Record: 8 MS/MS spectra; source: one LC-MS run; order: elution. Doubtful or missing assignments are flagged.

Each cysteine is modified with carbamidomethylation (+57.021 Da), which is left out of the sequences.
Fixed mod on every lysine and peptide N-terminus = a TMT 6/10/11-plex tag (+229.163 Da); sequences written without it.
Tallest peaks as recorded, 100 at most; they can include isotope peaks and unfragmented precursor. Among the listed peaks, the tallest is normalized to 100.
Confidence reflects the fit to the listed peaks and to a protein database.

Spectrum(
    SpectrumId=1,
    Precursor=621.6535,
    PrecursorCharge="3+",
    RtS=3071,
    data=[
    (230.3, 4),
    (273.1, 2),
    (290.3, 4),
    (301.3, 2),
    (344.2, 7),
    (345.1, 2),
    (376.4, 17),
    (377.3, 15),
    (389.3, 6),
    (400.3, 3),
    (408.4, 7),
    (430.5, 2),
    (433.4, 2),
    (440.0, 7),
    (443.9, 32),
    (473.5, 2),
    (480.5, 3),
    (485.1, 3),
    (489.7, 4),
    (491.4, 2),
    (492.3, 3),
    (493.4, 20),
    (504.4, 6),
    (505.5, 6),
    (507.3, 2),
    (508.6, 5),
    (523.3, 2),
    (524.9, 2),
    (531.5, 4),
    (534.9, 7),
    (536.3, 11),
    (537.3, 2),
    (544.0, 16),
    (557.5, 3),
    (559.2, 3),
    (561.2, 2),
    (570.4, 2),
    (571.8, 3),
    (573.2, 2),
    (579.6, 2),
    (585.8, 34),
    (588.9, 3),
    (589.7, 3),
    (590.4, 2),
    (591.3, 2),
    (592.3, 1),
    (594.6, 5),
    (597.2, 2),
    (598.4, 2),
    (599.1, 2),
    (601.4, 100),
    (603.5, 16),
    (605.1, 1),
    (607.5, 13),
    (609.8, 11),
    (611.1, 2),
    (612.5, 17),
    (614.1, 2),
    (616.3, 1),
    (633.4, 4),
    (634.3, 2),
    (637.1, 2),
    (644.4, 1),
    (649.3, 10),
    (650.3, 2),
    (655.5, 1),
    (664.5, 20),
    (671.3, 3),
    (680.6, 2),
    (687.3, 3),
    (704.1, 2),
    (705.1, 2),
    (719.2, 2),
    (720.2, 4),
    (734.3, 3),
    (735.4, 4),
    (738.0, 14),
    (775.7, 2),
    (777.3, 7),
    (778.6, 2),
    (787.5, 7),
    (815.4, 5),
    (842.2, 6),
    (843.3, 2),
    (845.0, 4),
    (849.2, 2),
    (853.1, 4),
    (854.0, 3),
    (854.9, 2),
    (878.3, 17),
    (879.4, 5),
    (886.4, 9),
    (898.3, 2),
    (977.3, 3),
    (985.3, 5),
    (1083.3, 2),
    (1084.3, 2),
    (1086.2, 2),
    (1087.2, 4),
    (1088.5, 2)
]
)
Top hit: EAEGAQAVTQLM[+15.9949]VDR (90%)
PTMs: oxidation on M12 | Matched intensity: 29%
Fragment matches:
- b7^2, 443.9
- b11^2, 664.5
- b8^2, 493.4
- y7, 878.3
- b9^2, 544.0
- b12^2, 738.0
- y4, 536.3
- y5, 649.3
- b7, 886.4
- y6, 777.3
- y7 M+1, 879.4
- b6, 815.4
- y2, 290.3
- b5, 687.3
- y10^2, 588.9
- b3, 559.2
- y5 M+1, 650.3
- y4 M+1, 537.3

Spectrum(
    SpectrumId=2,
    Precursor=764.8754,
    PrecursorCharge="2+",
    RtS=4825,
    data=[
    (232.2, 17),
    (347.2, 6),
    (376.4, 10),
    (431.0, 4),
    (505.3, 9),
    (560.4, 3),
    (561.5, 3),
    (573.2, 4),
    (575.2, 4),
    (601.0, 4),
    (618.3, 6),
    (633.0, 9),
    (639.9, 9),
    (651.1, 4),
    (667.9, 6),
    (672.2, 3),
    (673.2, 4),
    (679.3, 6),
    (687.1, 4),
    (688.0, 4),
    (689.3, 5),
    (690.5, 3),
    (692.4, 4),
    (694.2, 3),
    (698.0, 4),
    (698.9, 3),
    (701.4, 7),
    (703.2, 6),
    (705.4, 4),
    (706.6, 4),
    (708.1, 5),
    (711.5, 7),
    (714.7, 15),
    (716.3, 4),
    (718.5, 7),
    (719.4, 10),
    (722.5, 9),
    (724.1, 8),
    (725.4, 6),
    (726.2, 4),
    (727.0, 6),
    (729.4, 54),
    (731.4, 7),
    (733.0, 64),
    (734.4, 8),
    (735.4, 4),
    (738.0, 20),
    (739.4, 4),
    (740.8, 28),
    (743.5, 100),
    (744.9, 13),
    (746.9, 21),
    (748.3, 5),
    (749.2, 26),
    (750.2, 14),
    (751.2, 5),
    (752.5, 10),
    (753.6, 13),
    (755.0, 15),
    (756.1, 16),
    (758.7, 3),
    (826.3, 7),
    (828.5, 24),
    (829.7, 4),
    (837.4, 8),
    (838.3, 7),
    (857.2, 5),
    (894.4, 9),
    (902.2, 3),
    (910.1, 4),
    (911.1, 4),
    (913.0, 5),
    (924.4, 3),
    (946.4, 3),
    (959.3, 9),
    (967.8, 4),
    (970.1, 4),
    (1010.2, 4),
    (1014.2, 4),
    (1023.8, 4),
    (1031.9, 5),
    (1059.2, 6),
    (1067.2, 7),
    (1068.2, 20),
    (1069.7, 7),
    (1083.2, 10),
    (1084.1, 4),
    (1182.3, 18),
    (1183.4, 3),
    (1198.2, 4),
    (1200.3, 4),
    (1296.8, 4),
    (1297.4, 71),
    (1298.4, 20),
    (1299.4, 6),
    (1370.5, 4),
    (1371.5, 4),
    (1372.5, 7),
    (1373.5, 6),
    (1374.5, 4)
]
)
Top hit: TGMCFSGLVN[+0.9840]GR (50%)
Fragment matches:
- b10, 1297.4
- b10 M+1, 1298.4
- b9, 1182.3
- y2, 232.2
- b8, 1083.2
- b5, 826.3
- y3, 347.2
- y7, 703.2
- b4, 679.3
- b7, 970.1
- y11, 1198.2
- y9, 1010.2
- a4, 651.1
- b8 M+1, 1084.1
- b9 M+1, 1183.4

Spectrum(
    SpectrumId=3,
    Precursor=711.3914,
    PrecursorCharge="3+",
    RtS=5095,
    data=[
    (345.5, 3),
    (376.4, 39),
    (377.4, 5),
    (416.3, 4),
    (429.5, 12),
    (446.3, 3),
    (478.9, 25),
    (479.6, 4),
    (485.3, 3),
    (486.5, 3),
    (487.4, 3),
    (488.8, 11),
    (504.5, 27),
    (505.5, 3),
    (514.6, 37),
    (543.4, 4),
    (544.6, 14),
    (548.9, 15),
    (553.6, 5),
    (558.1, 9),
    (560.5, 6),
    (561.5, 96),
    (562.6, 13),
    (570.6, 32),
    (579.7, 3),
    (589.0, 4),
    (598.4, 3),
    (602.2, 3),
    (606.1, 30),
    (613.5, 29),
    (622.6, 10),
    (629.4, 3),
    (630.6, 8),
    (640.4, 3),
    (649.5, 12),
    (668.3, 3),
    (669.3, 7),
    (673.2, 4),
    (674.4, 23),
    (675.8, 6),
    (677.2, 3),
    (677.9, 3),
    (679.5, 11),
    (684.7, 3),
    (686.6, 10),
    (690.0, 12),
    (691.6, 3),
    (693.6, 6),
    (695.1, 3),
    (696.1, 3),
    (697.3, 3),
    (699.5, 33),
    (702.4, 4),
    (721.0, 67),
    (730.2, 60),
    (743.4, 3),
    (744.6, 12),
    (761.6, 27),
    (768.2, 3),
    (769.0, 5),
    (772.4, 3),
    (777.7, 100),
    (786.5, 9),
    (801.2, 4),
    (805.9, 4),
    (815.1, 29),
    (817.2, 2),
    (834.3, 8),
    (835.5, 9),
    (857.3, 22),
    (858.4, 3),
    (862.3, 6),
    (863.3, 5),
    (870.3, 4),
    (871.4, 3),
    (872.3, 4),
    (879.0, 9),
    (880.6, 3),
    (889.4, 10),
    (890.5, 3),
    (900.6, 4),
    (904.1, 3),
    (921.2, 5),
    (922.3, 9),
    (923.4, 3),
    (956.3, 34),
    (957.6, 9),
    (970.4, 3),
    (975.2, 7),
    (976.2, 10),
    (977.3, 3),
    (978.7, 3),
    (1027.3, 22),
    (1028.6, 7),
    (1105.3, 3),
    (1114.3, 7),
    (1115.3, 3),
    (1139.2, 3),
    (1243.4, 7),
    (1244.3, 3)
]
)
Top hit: GAAAEDIVASEQSLGQK (99%)
PTMs: only the fixed ones | Matched intensity: 57%
Fragment matches:
- b14-H2O^2, 777.7
- y3, 561.5
- b13-H2O^2, 721.0
- b13^2, 730.2
- y1, 376.4
- b9^2, 514.6
- b11-H2O^2, 613.5
- b15^2, 815.1
- y5, 761.6
- y2, 504.5
- b8^2, 478.9
- y4, 674.4
- b10-H2O^2, 548.9
- y3 M+1, 562.6
- b3 or b7^2, 429.5
- b6 or y5-NH3, 744.6
- y6, 889.4
- b11^2, 622.6
- b16^2 or y15-H2O^2, 879.0
- b14^2, 786.5
- b10^2, 558.1
- y1 M+1, 377.4
- y9^2, 589.0
- y2 M+1, 505.5
- y11^2, 695.1
- y6 M+1, 890.5

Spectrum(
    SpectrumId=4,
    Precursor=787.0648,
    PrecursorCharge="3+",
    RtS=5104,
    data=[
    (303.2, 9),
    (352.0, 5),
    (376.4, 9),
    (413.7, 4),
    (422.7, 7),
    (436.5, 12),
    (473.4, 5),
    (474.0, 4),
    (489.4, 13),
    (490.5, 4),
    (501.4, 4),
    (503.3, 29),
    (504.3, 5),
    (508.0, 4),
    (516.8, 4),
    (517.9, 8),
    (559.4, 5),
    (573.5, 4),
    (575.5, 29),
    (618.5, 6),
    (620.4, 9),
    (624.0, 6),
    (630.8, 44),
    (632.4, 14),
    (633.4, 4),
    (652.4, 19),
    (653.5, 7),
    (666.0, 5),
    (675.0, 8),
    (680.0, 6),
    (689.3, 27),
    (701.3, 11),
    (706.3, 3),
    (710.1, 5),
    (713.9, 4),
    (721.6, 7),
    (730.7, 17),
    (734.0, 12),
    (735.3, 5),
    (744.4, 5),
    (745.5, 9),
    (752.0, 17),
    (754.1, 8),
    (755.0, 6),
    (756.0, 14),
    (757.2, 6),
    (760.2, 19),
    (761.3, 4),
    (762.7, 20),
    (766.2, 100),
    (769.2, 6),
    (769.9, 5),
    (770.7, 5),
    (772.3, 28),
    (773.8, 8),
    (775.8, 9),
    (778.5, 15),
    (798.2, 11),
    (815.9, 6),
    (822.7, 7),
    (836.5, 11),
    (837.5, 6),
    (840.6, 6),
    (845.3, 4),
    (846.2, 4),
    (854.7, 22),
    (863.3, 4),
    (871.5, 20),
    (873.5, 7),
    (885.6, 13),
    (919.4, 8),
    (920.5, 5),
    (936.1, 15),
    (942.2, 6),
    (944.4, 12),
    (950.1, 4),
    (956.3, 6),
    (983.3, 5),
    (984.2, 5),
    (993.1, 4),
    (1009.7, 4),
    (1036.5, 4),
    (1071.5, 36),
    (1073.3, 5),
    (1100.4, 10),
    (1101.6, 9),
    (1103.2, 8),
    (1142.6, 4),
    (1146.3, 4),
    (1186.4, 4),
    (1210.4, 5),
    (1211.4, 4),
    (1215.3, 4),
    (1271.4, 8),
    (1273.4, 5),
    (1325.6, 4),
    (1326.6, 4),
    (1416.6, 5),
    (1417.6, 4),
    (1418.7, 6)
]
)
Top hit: TECNHYN[+0.9840]NIM[+15.9949]ALYLK (60%) or TECN[+0.9840]HYNNIM[+15.9949]ALYLK (25%) or TECNHYNN[+0.9840]IM[+15.9949]ALYLK (15%)
Positional isomers that this scan does not fully resolve.
Fragment matches for the leading candidate:
- b7^2, 575.5
- b9^2, 689.3
- b12^2, 854.7
- b10^2, 762.7
- b5, 871.5
- y3, 652.4
- b13^2, 936.1
- b8^2, 632.4
- y2, 489.4
- b5^2, 436.5
- b11^2, 798.2
- y5, 836.5
- b3, 620.4
- a1, 303.2
- y1, 376.4
- b6^2, 517.9
- y3 M+1, 653.5
- y5 M+1, 837.5
- y2 M+1, 490.5
- y9, 1325.6
- y9 M+1, 1326.6

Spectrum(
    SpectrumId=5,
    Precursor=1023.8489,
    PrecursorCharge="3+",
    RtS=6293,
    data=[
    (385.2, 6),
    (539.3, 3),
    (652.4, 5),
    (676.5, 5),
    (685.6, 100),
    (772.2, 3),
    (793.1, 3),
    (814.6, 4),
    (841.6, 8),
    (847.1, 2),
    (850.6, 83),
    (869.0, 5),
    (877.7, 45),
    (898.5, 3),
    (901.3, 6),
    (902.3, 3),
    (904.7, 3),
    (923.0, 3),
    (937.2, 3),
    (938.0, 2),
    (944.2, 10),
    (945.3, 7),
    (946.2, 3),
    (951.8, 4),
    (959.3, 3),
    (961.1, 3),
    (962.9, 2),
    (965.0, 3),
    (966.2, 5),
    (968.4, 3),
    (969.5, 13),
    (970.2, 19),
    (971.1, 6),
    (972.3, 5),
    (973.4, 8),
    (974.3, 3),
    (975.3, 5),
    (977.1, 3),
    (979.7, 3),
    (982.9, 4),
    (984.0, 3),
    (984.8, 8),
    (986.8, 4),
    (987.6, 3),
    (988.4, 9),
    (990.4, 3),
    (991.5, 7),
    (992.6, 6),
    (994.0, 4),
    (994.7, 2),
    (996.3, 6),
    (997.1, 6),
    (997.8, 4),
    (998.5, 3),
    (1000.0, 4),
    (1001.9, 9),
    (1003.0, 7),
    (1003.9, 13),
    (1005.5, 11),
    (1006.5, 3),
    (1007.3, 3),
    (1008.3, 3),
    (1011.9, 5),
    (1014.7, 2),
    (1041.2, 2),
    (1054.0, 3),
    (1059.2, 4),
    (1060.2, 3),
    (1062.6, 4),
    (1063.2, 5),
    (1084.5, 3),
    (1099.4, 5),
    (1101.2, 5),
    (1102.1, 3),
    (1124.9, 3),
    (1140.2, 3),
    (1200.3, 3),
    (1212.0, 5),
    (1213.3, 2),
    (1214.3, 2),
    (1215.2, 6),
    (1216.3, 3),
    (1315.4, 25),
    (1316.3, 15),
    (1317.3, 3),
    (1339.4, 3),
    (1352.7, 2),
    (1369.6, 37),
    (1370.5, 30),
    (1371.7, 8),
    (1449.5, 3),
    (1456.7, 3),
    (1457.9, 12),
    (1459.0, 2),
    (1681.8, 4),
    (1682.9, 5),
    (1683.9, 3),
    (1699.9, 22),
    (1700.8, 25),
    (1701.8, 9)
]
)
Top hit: YYSEEAEVDLRDPGRDYELYK with an M+1 precursor (99%)
PTMs: only the fixed ones | Matched intensity: 52%
Fragment matches:
- y9^2, 685.6
- b12^2, 850.6
- y12^2, 877.7
- y9, 1369.6
- y9 M+1, 1370.5
- b9, 1315.4
- b12 M+1, 1700.8
- b12, 1699.9
- b9 M+1, 1316.3
- b15^2, 1005.5
- y5 or a6, 944.2
- b5, 901.3
- y3, 652.4
- b4, 772.2
- b5 M+1, 902.3

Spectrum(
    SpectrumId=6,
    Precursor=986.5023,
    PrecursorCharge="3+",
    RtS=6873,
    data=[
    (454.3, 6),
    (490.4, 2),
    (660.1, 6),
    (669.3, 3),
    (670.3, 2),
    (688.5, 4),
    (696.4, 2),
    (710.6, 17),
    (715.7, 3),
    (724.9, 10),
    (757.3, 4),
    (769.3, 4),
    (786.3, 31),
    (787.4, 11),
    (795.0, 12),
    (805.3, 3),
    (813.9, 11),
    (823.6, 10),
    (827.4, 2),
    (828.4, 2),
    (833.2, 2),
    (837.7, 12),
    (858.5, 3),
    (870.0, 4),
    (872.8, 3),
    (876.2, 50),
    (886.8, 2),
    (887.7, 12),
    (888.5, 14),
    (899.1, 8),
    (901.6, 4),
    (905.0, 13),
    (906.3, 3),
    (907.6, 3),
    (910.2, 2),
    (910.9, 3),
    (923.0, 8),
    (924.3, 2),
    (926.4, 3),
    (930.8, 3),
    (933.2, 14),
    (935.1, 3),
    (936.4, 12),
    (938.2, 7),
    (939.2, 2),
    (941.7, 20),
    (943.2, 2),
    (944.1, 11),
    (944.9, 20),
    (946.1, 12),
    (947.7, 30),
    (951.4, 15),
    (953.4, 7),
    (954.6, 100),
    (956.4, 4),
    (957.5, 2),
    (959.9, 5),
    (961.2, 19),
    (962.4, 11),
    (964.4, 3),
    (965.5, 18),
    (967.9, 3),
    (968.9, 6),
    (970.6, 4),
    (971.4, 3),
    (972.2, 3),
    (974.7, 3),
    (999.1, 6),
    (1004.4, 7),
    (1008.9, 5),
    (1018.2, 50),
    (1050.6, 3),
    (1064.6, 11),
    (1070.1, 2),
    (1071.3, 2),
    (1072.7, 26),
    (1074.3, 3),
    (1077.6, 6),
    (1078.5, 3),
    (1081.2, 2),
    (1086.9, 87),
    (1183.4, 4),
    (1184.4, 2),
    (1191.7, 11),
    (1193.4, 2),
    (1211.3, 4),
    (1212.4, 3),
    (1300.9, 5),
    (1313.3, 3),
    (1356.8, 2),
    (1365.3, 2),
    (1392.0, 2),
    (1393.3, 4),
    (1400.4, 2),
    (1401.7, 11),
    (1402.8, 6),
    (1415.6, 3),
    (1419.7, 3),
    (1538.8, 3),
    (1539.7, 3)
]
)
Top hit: QGGASQ[+0.9840]SDKTPEELFHPLGADSQV (60%) or Q[+0.9840]GGASQSDKTPEELFHPLGADSQV (20%)
Positional isomers that this scan does not fully resolve.
Fragment matches for the leading candidate:
- b16^2, 1086.9
- b15^2, 1018.2
- b21^3, 876.2
- y8, 786.3
- b23^3, 947.7
- b14^2, 944.9
- b10^2, 710.6
- b22^3, 905.0
- b20^3, 837.7
- b18^3, 795.0
- b13^2, 887.7
- y8 M+1, 787.4
- b10-H2O, 1401.7
- b19^3, 813.9
- b18^2, 1191.7
- b12^2, 823.6
- b16^3, 724.9
- y16^2, 999.1
- b21^2, 1313.3
- y14, 1538.8
- y14 M+1, 1539.7
- b10, 1419.7
- b22^2, 1356.8
- b7-H2O, 828.4

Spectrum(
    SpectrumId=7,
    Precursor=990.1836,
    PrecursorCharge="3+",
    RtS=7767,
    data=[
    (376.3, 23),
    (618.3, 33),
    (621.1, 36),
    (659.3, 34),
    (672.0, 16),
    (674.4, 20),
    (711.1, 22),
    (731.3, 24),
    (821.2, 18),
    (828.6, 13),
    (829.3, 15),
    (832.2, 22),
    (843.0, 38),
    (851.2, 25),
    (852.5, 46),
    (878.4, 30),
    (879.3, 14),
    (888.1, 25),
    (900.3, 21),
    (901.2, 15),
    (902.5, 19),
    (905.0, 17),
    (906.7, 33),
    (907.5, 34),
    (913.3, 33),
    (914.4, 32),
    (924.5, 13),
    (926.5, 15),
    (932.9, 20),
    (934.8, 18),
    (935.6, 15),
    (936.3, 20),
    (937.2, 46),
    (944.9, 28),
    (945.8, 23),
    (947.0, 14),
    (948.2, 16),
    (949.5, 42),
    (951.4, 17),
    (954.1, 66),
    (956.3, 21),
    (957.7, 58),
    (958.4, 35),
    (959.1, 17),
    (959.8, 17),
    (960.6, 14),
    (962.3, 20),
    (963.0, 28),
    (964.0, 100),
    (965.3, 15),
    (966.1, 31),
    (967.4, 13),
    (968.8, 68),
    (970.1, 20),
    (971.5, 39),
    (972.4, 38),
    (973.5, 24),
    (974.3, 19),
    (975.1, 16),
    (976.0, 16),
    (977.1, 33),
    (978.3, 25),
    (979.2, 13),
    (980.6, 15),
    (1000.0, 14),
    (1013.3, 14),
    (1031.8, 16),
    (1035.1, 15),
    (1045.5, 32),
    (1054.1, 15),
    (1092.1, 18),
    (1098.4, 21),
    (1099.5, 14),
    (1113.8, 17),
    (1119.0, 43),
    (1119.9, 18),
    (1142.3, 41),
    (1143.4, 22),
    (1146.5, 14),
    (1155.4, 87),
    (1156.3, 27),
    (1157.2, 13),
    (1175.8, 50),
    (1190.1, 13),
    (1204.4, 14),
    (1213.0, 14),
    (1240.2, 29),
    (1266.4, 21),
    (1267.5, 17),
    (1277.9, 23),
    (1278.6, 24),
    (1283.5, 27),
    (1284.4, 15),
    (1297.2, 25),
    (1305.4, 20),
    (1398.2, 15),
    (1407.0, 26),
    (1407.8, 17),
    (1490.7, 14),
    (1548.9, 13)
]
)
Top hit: SNLDLQLEYGQGHQGGYFLGANK with an M+1 precursor (90%)
PTMs: only the fixed ones | Matched intensity: 30%
Fragment matches:
- b16^2, 964.0
- y9 or y19^2, 1155.4
- b19^2, 1175.8
- b18^2, 1119.0
- b13^2, 843.0
- b4, 659.3
- y4, 618.3
- y15^2, 913.3
- b14^2, 906.7
- b17^2, 1045.5
- y6, 878.4
- y10, 1283.5
- y5, 731.3
- y1, 376.3
- y11^2, 711.1
- y14^2, 832.2
- y8 or y18^2, 1098.4
- b6, 900.3
- b9, 1305.4
- y10 M+1, 1284.4
- b6 M+1, 901.2
- y6 M+1, 879.3
- b11, 1490.7

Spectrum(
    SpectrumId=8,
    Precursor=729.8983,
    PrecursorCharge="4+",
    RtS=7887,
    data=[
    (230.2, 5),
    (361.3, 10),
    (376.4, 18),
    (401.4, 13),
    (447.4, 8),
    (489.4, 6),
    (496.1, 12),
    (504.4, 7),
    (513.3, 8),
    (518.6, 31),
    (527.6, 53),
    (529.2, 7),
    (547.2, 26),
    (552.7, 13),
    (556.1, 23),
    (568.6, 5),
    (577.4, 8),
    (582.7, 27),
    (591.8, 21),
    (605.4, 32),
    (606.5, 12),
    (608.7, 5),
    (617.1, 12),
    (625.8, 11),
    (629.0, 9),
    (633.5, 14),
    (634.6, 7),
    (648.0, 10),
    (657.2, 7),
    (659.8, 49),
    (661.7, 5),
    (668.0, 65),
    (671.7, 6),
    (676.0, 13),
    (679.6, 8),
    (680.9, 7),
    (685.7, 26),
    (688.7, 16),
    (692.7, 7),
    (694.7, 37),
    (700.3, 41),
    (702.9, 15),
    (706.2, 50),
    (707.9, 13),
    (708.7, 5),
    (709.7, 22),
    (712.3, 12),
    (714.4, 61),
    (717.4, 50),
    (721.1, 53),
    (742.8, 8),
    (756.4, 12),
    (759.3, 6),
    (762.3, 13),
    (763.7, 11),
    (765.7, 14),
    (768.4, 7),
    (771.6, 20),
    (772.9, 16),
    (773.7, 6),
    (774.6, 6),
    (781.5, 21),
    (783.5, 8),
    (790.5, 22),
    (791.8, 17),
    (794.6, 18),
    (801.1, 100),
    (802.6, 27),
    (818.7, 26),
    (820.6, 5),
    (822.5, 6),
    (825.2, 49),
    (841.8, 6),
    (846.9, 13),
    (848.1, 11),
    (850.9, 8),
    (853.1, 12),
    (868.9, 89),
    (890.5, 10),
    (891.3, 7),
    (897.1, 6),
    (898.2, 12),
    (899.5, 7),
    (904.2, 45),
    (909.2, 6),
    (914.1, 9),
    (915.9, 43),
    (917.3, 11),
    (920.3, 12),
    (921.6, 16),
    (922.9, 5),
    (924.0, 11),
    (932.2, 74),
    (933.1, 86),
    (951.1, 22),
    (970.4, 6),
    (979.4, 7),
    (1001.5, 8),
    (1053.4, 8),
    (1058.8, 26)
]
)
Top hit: MPFPVN[+0.9840]HGASSEDTLLKDAAK (70%)
Fragment matches:
- y12^2, 868.9
- y15^3, 668.0
- b7^2, 527.6
- y16^3, 706.2
- y11^2, 825.2
- y13^2, 904.2
- b3, 605.4
- y3, 518.6
- y16^2, 1058.8
- b8^2, 556.1
- y10^2, 781.5
- y18^3, 771.6
- y1, 376.4
- y4, 633.5
- b17^3, 762.3
- y6^2, 552.7
- y20^3, 853.1
- b3 M+1, 606.5
- y5^2, 496.1
- b1, 361.3
- y15^2, 1001.5
- b12^2, 742.8
- b5-H2O, 783.5
- b14^2, 850.9
- y2, 447.4
- a3, 577.4
- b7, 1053.4
- y4 M+1, 634.6
- b6-NH3, 899.5

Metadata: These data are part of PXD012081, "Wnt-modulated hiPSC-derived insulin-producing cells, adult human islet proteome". Species of origin: Homo sapiens. Enzymatic digestion was performed using trypsin. Acquisition: CID on Orbitrap Fusion. Expect fragment mass errors of up to 0.5 m/z.